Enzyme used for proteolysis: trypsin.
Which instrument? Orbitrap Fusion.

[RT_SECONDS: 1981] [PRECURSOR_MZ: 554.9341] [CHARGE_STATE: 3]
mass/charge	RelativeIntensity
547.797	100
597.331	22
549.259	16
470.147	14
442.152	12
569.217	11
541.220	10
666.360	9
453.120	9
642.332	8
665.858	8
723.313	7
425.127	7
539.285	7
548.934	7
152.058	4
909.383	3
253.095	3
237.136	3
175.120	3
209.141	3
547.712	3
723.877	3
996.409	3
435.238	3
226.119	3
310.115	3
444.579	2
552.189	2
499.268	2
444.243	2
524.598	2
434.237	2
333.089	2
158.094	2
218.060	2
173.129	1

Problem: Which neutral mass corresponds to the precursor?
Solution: First m/z − 1.00728, then × 3: 1661.780 Da.

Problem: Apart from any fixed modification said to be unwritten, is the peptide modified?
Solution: Yes, this peptide has carbamidomethylation on C1.

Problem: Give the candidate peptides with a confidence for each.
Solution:
#1 C[Carbamidomethyl]GDHVPQARPQNAGR | 99%

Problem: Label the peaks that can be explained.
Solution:
- 175.12: y1
- 642.33: y6
- 435.24: y8 2+
- 499.27: y9 2+
- 547.80: y10 2+
- 597.33: y11 2+
- 665.86: y12 2+
- 444.24: y12 3+
- 218.06: b2
- 333.09: b3
- 470.15: b4
- 569.22: b5
- 158.09: y1-NH3
- 539.29: y10-NH3 2+
- 442.15: a4
- 541.22: a5
- 548.93: p-H2O 3+
- 549.26: p-NH3 3+
- 209.14: internal HV-CO
- 226.12: internal PQ
- 237.14: internal HV
- 253.10: internal DH
- 310.12: internal GDH
- 444.58: y12 3+ isotope
- 666.36: y12 2+ isotope